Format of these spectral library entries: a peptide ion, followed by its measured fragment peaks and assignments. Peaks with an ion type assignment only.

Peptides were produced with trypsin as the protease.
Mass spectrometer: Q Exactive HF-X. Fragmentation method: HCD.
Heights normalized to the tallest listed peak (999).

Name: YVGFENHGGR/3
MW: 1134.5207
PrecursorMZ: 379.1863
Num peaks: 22
102.057 51 E immonium
110.073 188 H immonium
120.083 515 F immonium
136.078 999 Y immonium
175.122 49 y1
205.101 116 y4-NH3^2+
213.618 40 y4^2+
235.147 495 a2
252.111 97 int. NH
270.639 72 y5^2+
289.167 183 y3
326.156 65 y6-H2O^2+
326.651 42 y6-NH3^2+
335.160 61 y6^2+
408.696 100 y7^2+
426.227 130 y4
428.695 81 y8-NH3^2+
437.208 395 y8^2+
486.746 58 y9^2+
540.272 186 y5
652.293 37 y6-NH3
669.313 171 y6
Assignment confidence: 99%

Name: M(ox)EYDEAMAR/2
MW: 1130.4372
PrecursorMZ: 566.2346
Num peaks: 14
102.057 159 E immonium
104.055 153 M immonium
136.078 797 Y immonium
175.121 613 y1
246.159 178 y2
249.094 587 a2
259.077 192 b2-H2O
277.089 397 b2
377.202 225 y3
440.154 224 b3
534.234 462 precursor-CH4SO^2+
577.282 501 y5
692.313 861 y6
855.378 999 y7
Assignment confidence: 99%

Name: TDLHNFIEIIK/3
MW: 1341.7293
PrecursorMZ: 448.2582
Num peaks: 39
102.057 87 E immonium
110.073 571 H immonium
120.083 477 F immonium
129.104 525 y1-H2O
130.088 500 y1-NH3
147.115 999 y1
189.090 342 a2
199.074 81 b2-H2O
215.143 178 int. IE-CO
217.085 305 b2
223.159 99 int. LH-CO
242.191 92 y2-H2O
243.137 380 int. IE
251.154 466 int. LH
252.112 145 int. HN
260.201 691 y2
356.223 141 int. IEI
365.199 117 int. LHN
366.182 221 int. DLH
373.286 291 y3
467.231 108 b4
480.226 130 int. DLHN
484.324 255 y4-H2O
502.330 803 y4
504.252 119 int. NFIE
507.300 681 y8^2+
512.267 106 int. LHNF
563.266 119 b5-H2O
563.843 279 y9^2+
581.275 233 b5
612.845 78 y10-NH3^2+
615.417 275 y5
621.358 451 y10^2+
700.353 90 a6
710.333 151 b6-H2O
728.346 397 b6
762.484 184 y6
876.531 514 y7
970.476 101 b8
Assignment confidence: 99%

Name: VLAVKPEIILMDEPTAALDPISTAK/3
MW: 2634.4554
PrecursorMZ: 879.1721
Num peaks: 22
104.054 199 M immonium
129.104 254 y1-H2O
130.088 459 y1-NH3
147.114 216 y1
185.168 363 a2
213.164 420 b2
284.202 351 b3
376.123 184 int. MDE
406.233 196 y4
482.322 182 b9^2+
592.838 891 y12^2+
616.376 999 y6
731.400 517 y7
844.494 489 y8
850.543 403 b8
915.531 689 y9
963.641 715 b9
986.567 365 y10
1076.726 329 b10
1087.610 267 y11
1184.667 948 y12
1451.810 304 b13
Assignment confidence: 99%

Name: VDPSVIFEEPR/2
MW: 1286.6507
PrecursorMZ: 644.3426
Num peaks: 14
120.083 320 F immonium
175.122 312 y1
187.110 203 a2
215.106 197 b2
272.176 402 y2
284.165 386 a3
530.261 203 y4
537.294 648 y9^2+
635.337 630 precursor-H2O^2+
677.334 935 y5
790.422 999 y6
889.487 414 y7
976.527 358 y8
1073.573 291 y9
Assignment confidence: 99%